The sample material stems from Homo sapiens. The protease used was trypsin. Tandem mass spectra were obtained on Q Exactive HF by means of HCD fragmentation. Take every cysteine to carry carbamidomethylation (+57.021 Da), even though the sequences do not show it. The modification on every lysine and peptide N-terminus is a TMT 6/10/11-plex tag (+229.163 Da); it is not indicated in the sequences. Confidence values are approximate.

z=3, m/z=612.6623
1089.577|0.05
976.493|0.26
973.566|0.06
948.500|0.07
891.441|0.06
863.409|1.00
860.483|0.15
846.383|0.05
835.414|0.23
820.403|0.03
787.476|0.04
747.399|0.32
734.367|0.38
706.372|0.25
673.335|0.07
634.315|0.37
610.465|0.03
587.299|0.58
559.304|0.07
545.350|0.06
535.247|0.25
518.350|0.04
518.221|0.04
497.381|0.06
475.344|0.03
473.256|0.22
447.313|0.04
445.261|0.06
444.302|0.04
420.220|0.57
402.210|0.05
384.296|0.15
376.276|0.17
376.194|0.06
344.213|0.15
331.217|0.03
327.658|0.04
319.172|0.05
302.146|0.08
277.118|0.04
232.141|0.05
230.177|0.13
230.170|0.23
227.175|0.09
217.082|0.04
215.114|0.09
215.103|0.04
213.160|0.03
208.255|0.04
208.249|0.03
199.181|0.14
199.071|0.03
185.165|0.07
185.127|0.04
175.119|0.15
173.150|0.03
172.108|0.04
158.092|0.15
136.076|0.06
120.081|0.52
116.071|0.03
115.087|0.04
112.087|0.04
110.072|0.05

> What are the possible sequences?
1. NENFEIIIVDTSGR 0.99

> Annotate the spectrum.
175.119 = y1; 232.141 = y2; 319.172 = y3; 420.220 = y4; 535.247 = y5; 634.315 = y6; 747.399 = y7; 860.483 = y8; 973.566 = y9; 344.213 = b1; 473.256 = b2; 587.299 = b3; 734.367 = b4; 863.409 = b5; 976.493 = b6; 1089.577 = b7; 158.092 = y1-NH3; 215.114 = y2-NH3; 302.146 = y3-NH3; 402.210 = y4-H2O; 518.221 = y5-NH3; 846.383 = b5-NH3; 445.261 = a2; 559.304 = a3; 706.372 = a4; 835.414 = a5; 948.500 = a6; 185.165 = int. IV-CO; 199.071 = int. DT-H2O; 199.181 = int. II-CO; 213.160 = int. IV; 215.103 = int. VD; 217.082 = int. DT; 227.175 = int. II; 277.118 = int. FE; 112.087 = R-NH3 immonium; 120.081 = F immonium; 230.170 = cleaved tag